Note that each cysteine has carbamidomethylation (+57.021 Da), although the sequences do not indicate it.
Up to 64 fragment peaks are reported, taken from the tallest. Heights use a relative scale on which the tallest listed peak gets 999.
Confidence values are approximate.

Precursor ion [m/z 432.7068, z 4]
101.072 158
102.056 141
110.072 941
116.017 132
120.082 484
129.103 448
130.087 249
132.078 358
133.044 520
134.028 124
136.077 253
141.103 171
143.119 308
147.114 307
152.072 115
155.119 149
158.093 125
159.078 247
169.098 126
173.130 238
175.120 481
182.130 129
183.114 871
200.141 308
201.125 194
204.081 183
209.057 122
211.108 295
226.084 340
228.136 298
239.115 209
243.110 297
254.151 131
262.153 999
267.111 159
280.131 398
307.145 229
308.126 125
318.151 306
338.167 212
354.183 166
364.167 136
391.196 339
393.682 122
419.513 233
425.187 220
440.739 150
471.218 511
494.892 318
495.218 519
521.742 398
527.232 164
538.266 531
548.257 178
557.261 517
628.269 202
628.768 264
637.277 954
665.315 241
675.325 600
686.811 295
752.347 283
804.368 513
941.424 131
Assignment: LNQVCATHQ(deam)HFESR
Match probability: 0.99
Monoisotopic mass: 1726.7846 Da
Explained intensity: 57%
Backbone bonds with an ion: 12 of 13
Organism: Homo sapiens
Order taken from the database: L1-N2
Matched peaks:
Imm-Q	101.07
Imm-E	102.06
Imm-H	110.07
Imm-F	120.08
Imm-C(cam)	133.04
y(1)-NH3	158.09
y(1)	175.12
a(2)	200.14
b(2)-NH3	211.11
b(2)	228.14
internal-TH	239.12
internal-NQ	243.11
y(2)	262.15
internal-HQ(deam)	267.11
y(5)++	338.17
y(3)	391.20
y(6)-H2O++	393.68
y(10)+++	425.19
y(7)++	471.22
y(8)++	521.74
y(4)	538.27
y(9)-H2O++	548.26
y(9)++	557.26
y(10)-H2O++	628.27
y(10)-NH3++	628.77
y(10)++	637.28
y(5)	675.33
y(11)++	686.81
y(6)	804.37
y(7)	941.42

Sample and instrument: The sample was prepared from Homo sapiens. Recorded for this sample: method: Q Exactive, LC-MS/MS. Digestion enzyme: trypsin. The experiment used HCD for fragmentation.